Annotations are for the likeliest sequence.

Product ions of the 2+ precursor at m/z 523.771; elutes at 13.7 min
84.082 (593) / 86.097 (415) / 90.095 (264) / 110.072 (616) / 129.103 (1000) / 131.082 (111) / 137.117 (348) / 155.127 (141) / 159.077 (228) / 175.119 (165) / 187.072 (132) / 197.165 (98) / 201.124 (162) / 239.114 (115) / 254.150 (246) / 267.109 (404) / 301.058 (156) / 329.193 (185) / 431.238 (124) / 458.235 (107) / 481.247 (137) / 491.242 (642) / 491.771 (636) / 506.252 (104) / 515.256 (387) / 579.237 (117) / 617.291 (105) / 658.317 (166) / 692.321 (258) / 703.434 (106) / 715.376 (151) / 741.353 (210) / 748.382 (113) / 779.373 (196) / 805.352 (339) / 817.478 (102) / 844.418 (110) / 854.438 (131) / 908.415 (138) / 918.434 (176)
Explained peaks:
- 84.082: immonium K-NH3
- 86.097: immonium L/I
- 175.119: y1
- 329.193: y3
- 458.235: y4
- 491.771: precursor-CH4SO^2+
- 515.256: precursor-NH3^2+
- 658.317: y6
- 741.353: y7-CH4SO
- 805.352: y7
- 854.438: y8-CH4SO
- 918.434: y8
Peptide call: KIM(+15.99)AEEGPR
Est. probability: 99%
PTMs: oxidation on M3 | Monoisotopic mass: 1045.5226 Da | Matched intensity: 35% | Order not fixed by the main ion series: A4-E5, G7-P8

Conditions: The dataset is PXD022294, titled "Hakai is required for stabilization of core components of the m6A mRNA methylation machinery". Organism: Drosophila melanogaster. The study asks how the E3 ubiquitin ligase Hakai contributes to the m6A mRNA methyltransferase complex in Drosophila S2R+ cells. Proteome analyses compared Hakai-depleted cells with lacZ dsRNA control cells using SILAC forward and reverse label swaps, and label-free proteomes were acquired for control knockdowns. Sample conditions: strain: S2R+; material: cells; silac mix: Hakai knockdown (heavy) vs lacZ control knockdown (light), forward. The peptides come from proteins digested with trypsin. Peptides were fragmented with HCD and the spectra were recorded on Q Exactive Plus.